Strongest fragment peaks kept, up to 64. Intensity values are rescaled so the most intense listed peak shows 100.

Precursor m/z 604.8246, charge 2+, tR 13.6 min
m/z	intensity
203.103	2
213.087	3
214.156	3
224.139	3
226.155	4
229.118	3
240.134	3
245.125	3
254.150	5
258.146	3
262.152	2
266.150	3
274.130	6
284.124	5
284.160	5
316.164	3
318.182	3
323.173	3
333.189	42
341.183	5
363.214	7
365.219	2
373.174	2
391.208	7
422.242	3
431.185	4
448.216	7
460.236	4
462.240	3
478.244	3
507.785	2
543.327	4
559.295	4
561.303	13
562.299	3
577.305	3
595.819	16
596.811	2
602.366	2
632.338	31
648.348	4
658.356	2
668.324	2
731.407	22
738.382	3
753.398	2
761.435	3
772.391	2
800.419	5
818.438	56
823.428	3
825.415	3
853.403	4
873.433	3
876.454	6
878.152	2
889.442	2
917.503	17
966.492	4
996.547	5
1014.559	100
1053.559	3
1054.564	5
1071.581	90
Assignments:
262.152 → y2 +SR
333.189 → y3 +A
448.216 → y4 +D
561.303 → y5 +I
632.338 → y6 +A
731.407 → y7 +V
818.438 → y8 +S
917.503 → y9 +V
1014.559 → y10 +P
507.785 → y10++
1071.581 → y11 +G
391.208 → b4
478.244 → b5 +S
577.305 → b6 +V
648.348 → b7 +A
761.435 → b8 +I
876.454 → b9 +D
245.125 → y2-NH3
316.164 → y3-NH3
431.185 → y4-NH3
800.419 → y8-H2O
996.547 → y10-H2O
1053.559 → y11-H2O
1054.564 → y11-NH3
274.130 → b3-H2O
460.236 → b5-H2O
559.295 → b6-H2O
363.214 → a4
595.819 → precursor-H2O++
229.118 → int(ID)
240.134 → int(SVA-H2O)
254.150 → int(GPV)
258.146 → int(SVA)
266.150 → int(PVS-H2O)
284.160 → int(PVS)
341.183 → int(GPVS)
Peptide: HGPVSVAIDASR (very strong, 99%)
Formula: C51H85N17O17 | Monoisotopic mass: 1207.6309 Da | Precursor error: +3.1 ppm | Share of listed intensity explained: 86% | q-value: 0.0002 | From protein: Digestive cysteine proteinase 1 (LOC113515318, A0ABM3N7E4) | Location: 464-475 | Protein's organism: Galleria mellonella | Order not fixed by the main ion series: S11-R12

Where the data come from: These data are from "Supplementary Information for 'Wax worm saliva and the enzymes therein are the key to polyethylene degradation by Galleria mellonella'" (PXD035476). Species sampled: Galleria mellonella. The sample: material: saliva; time: larva; medium: beeswax. Proteolysis was carried out with trypsin. Mass spectrometer used: Q Exactive HF.